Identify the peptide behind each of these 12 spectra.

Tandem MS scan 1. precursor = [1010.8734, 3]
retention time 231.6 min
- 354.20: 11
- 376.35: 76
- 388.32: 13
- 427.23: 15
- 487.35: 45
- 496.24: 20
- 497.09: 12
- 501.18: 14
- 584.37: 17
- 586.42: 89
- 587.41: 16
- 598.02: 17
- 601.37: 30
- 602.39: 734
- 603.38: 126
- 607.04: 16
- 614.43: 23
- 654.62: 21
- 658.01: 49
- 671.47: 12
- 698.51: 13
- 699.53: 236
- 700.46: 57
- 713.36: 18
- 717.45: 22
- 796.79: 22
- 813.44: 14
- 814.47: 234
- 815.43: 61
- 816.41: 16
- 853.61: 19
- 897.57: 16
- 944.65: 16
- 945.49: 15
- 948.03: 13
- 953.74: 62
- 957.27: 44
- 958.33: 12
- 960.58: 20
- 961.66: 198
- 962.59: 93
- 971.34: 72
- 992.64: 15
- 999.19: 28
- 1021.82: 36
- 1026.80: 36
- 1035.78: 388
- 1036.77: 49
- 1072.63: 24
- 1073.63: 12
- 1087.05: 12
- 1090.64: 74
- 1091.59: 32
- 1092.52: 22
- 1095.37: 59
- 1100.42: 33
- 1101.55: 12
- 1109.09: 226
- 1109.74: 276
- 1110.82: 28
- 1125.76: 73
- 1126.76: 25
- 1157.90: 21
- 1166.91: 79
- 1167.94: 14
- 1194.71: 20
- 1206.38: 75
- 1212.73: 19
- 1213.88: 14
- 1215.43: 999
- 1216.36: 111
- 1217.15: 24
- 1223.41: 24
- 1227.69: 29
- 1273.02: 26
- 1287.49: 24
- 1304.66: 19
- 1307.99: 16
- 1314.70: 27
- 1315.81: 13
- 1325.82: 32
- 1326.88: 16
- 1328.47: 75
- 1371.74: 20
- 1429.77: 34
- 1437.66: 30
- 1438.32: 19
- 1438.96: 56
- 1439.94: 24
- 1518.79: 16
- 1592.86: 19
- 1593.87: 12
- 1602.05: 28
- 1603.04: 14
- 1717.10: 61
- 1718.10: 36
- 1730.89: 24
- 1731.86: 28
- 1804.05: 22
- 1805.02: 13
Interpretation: (+229.16)-GTVVIPTLDSLLYDSHEFPDPEK(+229.16) [0.99]
Ions assigned:
y1	376.35
b4	586.42
b4 isotope	587.41
y3	602.39
y3 isotope	603.38
y8++	614.43
b11-H2O++	654.62
y9++	658.01
b5	699.53
y4	717.45
y5	814.47
y5 isotope	815.43
y14++	953.74
y6	961.66
y6 isotope	962.59
b16++	971.34
b17++	1035.78
y7-H2O	1072.63
y7-H2O isotope	1073.63
y7	1090.64
y7 isotope	1091.59
b18++ or y17-H2O++	1109.09
b9	1125.76
b9 isotope	1126.76
y18++	1166.91
b10-H2O	1194.71
b20++	1215.43
y19++	1223.41
y8	1227.69
y20++	1273.02
y9	1314.70
y9 isotope	1315.81
b11	1325.82
b11 isotope	1326.88
b22++	1328.47
y10	1429.77
b12	1438.96
b12 isotope	1439.94
y11	1592.86
y11 isotope	1593.87
b13	1602.05
b13 isotope	1603.04
b14	1717.10
b14 isotope	1718.10
b15	1804.05
b15 isotope	1805.02

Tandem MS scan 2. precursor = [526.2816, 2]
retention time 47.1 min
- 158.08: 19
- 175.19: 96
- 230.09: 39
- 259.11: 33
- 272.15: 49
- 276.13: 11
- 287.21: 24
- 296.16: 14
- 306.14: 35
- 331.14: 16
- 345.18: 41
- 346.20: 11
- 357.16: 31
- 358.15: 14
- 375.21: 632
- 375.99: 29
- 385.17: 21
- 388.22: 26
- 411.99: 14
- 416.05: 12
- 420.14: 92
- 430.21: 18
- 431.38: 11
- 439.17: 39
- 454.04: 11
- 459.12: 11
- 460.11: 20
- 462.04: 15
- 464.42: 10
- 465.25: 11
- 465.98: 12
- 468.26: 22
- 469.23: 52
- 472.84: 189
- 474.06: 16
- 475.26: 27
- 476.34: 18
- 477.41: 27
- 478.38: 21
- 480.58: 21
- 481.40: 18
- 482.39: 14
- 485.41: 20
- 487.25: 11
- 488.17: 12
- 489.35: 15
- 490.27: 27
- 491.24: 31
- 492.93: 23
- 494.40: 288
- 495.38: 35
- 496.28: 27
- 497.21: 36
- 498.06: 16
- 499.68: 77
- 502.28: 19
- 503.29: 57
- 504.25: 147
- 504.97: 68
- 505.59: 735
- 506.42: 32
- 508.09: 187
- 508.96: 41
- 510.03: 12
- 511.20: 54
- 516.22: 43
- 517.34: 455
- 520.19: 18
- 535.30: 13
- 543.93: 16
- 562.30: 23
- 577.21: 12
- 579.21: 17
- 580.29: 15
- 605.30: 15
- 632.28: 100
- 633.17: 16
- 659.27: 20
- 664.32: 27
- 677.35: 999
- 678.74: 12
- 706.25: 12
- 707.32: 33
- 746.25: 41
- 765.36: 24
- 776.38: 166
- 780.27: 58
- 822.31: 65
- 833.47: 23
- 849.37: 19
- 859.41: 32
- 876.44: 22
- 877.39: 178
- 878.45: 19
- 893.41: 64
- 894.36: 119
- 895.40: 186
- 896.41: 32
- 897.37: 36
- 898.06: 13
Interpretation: (+229.16)-GTSSDVTR [0.99]
Ions assigned:
y1	175.19
b1	287.21
y3-H2O	357.16
y3	375.21
b2	388.22
b3	475.26
y4	490.27
precursor-H2O++	517.34
b4	562.30
b5-H2O	659.27
y6	664.32
b5	677.35
y7	765.36
b6	776.38
b7-H2O	859.41
b7	877.39
b7 isotope	878.45

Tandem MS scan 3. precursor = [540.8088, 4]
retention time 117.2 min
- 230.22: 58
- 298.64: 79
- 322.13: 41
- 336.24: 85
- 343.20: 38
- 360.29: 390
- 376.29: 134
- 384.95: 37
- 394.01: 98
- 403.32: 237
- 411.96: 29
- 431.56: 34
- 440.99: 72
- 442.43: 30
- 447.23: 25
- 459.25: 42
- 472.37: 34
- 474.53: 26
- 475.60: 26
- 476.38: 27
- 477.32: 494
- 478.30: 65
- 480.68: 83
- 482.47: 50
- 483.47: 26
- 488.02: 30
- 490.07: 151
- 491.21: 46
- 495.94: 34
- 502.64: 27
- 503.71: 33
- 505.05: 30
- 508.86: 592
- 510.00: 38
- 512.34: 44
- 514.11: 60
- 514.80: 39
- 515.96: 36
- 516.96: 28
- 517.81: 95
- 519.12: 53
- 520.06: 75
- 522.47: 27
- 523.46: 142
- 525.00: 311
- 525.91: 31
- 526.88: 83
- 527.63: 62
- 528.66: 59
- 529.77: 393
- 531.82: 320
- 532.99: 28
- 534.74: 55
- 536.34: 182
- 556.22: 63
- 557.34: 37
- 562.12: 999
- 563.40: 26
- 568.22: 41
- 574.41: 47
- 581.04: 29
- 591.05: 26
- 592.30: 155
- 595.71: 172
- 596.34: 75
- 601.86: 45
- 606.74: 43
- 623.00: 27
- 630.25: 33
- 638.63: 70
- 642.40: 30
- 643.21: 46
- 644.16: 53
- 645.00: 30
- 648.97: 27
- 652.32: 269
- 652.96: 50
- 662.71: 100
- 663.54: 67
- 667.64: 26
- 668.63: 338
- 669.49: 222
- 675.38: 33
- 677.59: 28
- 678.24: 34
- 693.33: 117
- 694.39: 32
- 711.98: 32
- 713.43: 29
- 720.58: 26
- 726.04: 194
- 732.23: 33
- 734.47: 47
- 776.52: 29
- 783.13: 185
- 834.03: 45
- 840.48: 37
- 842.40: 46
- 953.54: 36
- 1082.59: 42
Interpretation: (+229.16)-IPRPNRDELFTDTK(+229.16) [0.99]
Ions assigned:
b1	343.20
b7+++	360.29
y1	376.29
b8+++	403.32
y2-H2O	459.25
y2	477.32
y2 isotope	478.30
y10+++ or b10+++	490.07
precursor-H2O++++	536.34
b12+++	562.12
y3	592.30
b3	596.34
b9-NH3++ or b9-H2O++	652.32
y4	693.33
y4 isotope	694.39
y11++	783.13
y5	840.48
y6	953.54
y7	1082.59

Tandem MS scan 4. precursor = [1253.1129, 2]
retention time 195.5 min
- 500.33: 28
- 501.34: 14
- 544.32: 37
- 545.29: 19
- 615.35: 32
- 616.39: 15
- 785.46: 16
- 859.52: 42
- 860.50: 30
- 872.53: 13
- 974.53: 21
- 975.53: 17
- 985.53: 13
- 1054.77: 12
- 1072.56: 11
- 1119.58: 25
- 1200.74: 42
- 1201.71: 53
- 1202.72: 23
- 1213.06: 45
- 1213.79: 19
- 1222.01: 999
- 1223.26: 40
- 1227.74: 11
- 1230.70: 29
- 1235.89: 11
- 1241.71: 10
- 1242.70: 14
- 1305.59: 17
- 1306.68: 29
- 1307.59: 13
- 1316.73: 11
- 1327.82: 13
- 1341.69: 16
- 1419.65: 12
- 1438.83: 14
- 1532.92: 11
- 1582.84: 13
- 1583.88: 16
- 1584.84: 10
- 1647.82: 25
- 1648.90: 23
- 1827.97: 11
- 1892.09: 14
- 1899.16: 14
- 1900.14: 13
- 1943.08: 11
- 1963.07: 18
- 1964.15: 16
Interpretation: (+229.16)-AQDM(+15.99)LQEEDLIDEDDILVR [0.90]
Ions assigned:
y4	500.33
b3	544.32
y5	615.35
y5 isotope	616.39
y7	859.52
y7 isotope	860.50
y8	974.53
y10	1200.74
b9	1305.59

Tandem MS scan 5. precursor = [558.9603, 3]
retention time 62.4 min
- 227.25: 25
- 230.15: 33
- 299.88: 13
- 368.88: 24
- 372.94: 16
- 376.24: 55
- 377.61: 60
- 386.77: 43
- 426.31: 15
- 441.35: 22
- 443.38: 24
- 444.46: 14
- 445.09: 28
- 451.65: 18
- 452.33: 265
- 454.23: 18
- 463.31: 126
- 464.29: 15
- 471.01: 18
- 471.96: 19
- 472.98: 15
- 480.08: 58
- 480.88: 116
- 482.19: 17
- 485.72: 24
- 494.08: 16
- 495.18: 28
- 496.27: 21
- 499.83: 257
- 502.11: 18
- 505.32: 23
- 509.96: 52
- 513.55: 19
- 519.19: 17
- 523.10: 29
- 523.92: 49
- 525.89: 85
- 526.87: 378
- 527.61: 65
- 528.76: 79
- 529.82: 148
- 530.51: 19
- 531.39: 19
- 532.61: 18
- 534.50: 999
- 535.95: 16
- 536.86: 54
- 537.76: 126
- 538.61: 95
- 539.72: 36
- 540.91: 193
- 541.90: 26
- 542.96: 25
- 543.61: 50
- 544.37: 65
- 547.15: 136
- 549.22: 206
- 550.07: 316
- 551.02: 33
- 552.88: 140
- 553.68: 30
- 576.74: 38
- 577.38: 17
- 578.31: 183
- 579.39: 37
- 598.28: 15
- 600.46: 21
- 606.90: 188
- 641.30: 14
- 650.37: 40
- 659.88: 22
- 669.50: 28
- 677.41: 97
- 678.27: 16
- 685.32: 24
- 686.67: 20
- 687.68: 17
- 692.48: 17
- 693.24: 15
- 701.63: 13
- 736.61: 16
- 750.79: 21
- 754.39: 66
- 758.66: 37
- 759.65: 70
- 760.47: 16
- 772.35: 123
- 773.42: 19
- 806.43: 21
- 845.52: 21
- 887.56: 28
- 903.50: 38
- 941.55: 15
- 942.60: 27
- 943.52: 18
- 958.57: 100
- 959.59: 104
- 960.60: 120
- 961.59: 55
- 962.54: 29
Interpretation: (+229.16)-SHSGSSPEVDSK(+229.16) [0.99]
Ions assigned:
y1	376.24
b6++	386.77
y6++	452.33
y2	463.31
y2 isotope	464.29
b8++	499.83
b9++	549.22
y3	578.31
y3 isotope	579.39
b10++	606.90
b11++	650.37
y4	677.41
y4 isotope	678.27
b5	685.32
b6-H2O	754.39
b6	772.35
b6 isotope	773.42
y5	806.43
y6	903.50

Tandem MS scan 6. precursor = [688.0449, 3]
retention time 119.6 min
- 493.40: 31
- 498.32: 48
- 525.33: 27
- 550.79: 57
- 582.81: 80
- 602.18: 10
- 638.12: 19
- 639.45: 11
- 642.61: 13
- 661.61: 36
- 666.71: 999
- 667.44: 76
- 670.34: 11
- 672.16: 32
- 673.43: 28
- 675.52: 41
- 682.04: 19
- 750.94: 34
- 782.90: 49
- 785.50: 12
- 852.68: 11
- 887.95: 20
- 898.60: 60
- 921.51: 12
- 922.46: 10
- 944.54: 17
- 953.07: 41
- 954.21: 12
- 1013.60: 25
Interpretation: (+229.16)-EAM(+15.99)K(+229.16)DDITGEPLIR [0.99]
Ions assigned:
b5++	525.33
b6++	582.81
y6-NH3	667.44
b10++	782.90
y7	785.50
b12++	887.95
y8	898.60
y9	1013.60

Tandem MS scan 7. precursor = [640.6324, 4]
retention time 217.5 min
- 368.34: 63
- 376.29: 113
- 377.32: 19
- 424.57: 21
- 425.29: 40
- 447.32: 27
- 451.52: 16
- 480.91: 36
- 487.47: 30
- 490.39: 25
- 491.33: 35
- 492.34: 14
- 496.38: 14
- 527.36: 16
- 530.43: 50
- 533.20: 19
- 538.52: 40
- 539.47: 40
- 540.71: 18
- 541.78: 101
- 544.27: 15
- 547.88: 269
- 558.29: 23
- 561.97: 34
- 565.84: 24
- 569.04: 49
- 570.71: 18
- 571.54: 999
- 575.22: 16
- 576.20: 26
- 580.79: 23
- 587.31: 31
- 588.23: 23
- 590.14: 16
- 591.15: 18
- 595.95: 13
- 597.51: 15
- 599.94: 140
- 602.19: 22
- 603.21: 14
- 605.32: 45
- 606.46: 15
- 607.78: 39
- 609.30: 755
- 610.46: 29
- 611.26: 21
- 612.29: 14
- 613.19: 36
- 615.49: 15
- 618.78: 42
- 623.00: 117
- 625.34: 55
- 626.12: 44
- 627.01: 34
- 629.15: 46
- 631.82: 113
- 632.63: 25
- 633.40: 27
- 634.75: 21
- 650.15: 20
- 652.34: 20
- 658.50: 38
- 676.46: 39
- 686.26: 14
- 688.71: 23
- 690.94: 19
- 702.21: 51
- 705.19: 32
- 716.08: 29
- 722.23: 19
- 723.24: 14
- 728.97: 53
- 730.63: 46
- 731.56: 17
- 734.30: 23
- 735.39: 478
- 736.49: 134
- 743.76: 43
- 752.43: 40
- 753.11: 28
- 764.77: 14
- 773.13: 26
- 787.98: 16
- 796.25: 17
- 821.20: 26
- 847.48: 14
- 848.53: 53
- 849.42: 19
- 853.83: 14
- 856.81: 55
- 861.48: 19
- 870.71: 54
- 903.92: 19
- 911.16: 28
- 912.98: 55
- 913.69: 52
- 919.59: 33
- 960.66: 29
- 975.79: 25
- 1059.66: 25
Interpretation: (+229.16)-K(+229.16)FDLDLLVTHALPFDK(+229.16) [0.99]
Ions assigned:
y1	376.29
y1 isotope	377.32
y2	491.33
y2 isotope	492.34
b10-H2O+++	541.78
b10+++	547.88
b11+++	571.54
b12+++	609.30
y4	735.39
y4 isotope	736.49
y5	848.53
y5 isotope	849.42
y6	919.59

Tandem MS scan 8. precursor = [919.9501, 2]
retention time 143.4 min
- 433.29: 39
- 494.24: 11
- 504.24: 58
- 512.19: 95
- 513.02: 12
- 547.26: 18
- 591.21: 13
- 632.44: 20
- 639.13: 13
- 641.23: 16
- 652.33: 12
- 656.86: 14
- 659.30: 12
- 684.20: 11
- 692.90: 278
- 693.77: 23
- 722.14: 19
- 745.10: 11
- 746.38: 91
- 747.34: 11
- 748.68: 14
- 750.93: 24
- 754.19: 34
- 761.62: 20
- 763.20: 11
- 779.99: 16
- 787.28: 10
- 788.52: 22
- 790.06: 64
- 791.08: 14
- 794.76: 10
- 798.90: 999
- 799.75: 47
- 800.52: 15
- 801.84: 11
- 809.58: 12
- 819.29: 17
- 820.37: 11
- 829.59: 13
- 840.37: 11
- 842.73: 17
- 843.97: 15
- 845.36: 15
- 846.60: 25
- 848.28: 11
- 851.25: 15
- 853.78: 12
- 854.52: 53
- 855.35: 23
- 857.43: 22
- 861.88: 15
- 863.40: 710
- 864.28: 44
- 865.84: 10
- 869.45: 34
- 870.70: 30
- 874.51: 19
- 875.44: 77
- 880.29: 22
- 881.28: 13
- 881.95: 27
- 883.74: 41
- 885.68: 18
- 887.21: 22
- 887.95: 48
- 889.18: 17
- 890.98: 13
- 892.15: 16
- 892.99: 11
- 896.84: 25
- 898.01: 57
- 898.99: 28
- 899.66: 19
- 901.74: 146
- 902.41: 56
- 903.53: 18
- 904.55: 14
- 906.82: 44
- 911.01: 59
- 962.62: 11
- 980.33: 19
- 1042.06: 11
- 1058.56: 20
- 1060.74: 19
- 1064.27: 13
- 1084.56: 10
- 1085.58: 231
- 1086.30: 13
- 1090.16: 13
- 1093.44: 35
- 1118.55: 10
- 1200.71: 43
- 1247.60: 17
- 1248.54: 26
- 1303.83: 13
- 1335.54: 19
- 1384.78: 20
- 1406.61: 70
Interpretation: (+42.01)-AEPDPSDPLENQAGK(+229.16) [0.99]
Ions assigned:
y2	433.29
y3	504.24
y11++	692.90
y5	746.38
y5 isotope	747.34
b7	754.19
y13++	798.90
y6-H2O	857.43
y14++	863.40
y6	875.44
precursor-H2O++	911.01
y8	1085.58
b10	1093.44
y9	1200.71
b13	1406.61

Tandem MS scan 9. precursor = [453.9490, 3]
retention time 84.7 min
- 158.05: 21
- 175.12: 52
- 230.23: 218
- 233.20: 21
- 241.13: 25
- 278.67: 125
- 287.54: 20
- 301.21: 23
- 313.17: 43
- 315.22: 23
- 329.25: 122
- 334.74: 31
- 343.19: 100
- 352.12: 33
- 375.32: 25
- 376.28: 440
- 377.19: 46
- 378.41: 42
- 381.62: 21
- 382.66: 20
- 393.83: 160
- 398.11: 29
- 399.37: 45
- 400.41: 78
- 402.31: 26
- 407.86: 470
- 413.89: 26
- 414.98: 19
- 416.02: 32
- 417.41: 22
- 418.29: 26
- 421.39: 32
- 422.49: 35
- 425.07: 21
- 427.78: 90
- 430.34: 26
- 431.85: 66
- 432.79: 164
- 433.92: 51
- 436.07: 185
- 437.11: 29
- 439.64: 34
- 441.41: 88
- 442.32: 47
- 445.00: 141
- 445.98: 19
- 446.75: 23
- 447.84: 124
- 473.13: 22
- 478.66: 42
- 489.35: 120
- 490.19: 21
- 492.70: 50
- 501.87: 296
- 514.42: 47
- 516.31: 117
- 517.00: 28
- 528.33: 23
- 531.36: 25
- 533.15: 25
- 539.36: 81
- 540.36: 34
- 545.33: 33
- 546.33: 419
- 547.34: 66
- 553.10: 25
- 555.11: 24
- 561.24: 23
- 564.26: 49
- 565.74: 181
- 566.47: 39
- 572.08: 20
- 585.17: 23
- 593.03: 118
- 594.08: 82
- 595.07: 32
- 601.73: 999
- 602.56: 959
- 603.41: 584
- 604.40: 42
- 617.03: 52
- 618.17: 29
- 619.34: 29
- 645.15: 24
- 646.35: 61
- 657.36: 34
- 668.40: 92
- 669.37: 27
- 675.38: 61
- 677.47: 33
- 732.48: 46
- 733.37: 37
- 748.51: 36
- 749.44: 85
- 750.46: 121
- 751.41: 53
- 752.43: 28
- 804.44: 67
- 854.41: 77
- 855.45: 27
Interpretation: (+229.16)-VAREEGLK(+229.16) [0.99]
Ions assigned:
b3++	278.67
b1	329.25
b4++	343.19
y1	376.28
y1 isotope	377.19
y5-H2O++	393.83
b2	400.41
b5++	407.86
b6++	436.07
y2	489.35
y2 isotope	490.19
y7++	516.31
b3-NH3	539.36
b3-NH3 isotope	540.36
y3	546.33
y3 isotope	547.34
y4	675.38
y5	804.44

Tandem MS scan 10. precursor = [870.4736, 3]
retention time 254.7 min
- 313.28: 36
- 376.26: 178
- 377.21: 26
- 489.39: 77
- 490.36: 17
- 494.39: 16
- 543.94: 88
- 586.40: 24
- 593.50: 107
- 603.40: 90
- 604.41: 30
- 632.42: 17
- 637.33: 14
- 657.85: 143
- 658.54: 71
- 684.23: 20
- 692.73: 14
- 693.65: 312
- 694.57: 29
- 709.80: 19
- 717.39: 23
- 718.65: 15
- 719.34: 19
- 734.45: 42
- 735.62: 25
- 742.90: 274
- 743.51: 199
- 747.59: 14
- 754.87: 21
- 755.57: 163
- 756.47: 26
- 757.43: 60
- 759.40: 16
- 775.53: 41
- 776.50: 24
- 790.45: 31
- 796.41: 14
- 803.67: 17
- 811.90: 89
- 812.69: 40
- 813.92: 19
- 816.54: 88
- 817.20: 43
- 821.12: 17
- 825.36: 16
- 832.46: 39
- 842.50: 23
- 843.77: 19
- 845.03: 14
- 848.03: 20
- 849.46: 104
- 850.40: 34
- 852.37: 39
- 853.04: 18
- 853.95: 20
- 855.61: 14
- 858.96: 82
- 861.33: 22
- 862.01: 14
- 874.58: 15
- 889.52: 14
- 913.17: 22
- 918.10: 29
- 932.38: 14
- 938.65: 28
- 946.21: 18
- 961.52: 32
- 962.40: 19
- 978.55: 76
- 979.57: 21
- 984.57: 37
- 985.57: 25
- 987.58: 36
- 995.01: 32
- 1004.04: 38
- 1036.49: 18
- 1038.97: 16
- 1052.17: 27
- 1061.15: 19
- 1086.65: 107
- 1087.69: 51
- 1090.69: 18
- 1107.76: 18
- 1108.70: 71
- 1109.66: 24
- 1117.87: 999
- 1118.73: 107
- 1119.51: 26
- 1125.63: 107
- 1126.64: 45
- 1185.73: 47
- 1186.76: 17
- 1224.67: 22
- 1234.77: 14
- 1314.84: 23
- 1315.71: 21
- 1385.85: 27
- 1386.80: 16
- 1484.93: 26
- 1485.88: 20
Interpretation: (+229.16)-ELSTVDLVVEAVFEDMNLK(+229.16) [0.98]
Ions assigned:
y1	376.26
y1 isotope	377.21
y2	489.39
y2 isotope	490.36
b8++	543.94
y3-NH3	586.40
b9++	593.50
y3	603.40
y3 isotope	604.41
b10++	657.85
b11++	693.65
y4-NH3	717.39
y4	734.45
y4 isotope	735.62
b12++	742.90
y12++	811.90
b13++	816.54
y5-NH3	832.46
y5	849.46
y5 isotope	850.40
b15++	938.65
y6-NH3	961.52
y6-NH3 isotope	962.40
y6	978.55
y6 isotope	979.57
b7	987.58
b16-H2O++	995.01
b16++	1004.04
b8	1086.65
b8 isotope	1087.69
b18++	1117.87
y7	1125.63
y7 isotope	1126.64
b9	1185.73
b9 isotope	1186.76
y8	1224.67
b10	1314.84
b10 isotope	1315.71
b11	1385.85
b11 isotope	1386.80
b12	1484.93
b12 isotope	1485.88

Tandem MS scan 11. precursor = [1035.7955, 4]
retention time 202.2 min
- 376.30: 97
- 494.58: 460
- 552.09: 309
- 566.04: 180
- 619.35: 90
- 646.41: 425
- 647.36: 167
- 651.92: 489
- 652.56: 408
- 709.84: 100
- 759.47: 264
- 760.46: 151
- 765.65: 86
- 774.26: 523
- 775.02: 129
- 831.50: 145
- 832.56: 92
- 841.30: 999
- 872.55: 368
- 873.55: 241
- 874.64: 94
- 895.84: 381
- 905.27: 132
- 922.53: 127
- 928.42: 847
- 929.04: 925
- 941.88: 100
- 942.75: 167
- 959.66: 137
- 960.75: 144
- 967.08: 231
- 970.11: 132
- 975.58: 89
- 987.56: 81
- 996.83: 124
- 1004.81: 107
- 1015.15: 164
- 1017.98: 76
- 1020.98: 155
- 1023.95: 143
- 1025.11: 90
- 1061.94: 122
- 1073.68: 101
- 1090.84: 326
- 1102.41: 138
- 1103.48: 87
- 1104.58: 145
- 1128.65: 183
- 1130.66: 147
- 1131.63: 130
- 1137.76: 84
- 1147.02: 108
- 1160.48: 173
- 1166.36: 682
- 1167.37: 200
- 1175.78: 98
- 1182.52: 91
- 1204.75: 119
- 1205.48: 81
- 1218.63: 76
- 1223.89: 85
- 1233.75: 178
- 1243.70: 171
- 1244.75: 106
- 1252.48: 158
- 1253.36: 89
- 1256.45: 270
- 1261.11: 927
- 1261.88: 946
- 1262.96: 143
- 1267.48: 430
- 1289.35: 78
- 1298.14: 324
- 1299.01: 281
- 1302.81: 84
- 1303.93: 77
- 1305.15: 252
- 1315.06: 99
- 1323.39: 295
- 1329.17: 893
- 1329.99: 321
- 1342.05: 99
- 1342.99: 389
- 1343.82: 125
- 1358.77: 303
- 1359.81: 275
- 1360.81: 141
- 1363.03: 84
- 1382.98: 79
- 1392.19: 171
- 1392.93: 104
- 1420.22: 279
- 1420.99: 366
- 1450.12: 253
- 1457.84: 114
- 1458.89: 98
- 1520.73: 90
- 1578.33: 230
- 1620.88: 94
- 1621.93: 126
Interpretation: (+229.16)-ITSDLLSNGIDVYPQK(+229.16)EFDEDAEDRLVNEK(+229.16) [0.99]
Ions assigned:
y1	376.30
y6++	494.58
y7++	552.09
y3	619.35
b4	646.41
b4 isotope	647.36
y9++	651.92
b5	759.47
b5 isotope	760.46
y11++	774.26
y5	831.50
y5 isotope	832.56
b6	872.55
b6 isotope	873.55
y19+++	928.42
b7	959.66
y6	987.56
b8	1073.68
b9	1130.66
b9 isotope	1131.63
b10	1243.70
b10 isotope	1244.75
y17++	1261.11
b19++	1298.14
y9	1302.81
y9 isotope	1303.93
b11	1358.77
b11 isotope	1359.81
y19-H2O++	1382.98
y19++	1392.19
b21++	1420.22
b12	1457.84
b12 isotope	1458.89
b13	1620.88

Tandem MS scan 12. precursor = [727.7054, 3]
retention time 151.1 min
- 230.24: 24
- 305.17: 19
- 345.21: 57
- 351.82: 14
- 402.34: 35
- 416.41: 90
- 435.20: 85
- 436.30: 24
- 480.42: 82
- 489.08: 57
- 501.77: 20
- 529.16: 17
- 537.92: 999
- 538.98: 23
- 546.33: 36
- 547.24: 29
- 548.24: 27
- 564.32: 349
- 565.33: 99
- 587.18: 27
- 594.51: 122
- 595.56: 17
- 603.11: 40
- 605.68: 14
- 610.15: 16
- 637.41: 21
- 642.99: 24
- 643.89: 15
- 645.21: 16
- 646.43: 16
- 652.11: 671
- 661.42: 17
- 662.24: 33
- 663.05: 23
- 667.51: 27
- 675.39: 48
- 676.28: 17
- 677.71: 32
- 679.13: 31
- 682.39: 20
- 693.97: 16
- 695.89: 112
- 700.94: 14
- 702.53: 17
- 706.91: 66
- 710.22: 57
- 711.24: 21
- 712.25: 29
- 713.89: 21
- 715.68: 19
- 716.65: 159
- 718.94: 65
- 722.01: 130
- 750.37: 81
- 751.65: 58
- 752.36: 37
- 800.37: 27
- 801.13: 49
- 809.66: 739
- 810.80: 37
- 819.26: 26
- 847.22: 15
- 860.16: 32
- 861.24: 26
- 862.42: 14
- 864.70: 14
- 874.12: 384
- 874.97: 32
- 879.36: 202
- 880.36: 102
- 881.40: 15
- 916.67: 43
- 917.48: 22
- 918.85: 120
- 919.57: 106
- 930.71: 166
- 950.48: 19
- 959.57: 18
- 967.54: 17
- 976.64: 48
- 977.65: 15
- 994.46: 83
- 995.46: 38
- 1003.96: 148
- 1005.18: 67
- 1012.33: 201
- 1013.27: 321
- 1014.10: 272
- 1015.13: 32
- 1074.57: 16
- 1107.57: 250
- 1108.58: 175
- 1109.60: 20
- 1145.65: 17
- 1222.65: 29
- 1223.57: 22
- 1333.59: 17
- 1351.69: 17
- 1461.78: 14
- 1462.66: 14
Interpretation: (+229.16)-DK(+229.16)EQDLDEADELFR [0.99]
Ions assigned:
b1	345.21
b3++	416.41
y3	435.20
y3 isotope	436.30
b4++	480.42
b5++	537.92
y4-H2O	546.33
y4	564.32
y4 isotope	565.33
b6++	594.51
b7-H2O++	642.99
b7++	652.11
b8++	716.65
precursor-H2O+++	722.01
y6	750.37
b10-H2O++	800.37
b10++	809.66
b11++	874.12
y7	879.36
y7 isotope	880.36
y13++	918.85
b12++	930.71
y8	994.46
y8 isotope	995.46
b13++	1003.96
y9	1107.57
y9 isotope	1108.58
y10	1222.65
y10 isotope	1223.57

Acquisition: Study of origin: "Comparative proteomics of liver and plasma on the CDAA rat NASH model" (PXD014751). The sample analysed here came from Rattus norvegicus. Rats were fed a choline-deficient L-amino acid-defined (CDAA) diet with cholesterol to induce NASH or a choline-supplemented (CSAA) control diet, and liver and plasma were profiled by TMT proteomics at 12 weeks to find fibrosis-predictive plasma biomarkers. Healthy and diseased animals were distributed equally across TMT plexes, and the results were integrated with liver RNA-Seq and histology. Experimental condition: strain: Han Wistar (RjHan:WI); time: 12 weeks on diet; diet: CDAA and CSAA animals mixed in one TMT plex. Protease used: trypsin. Mass spectrometer: Orbitrap Fusion Lumos. Fragmentation method: CID. Fragment masses are of low resolution, good to about 0.5 m/z.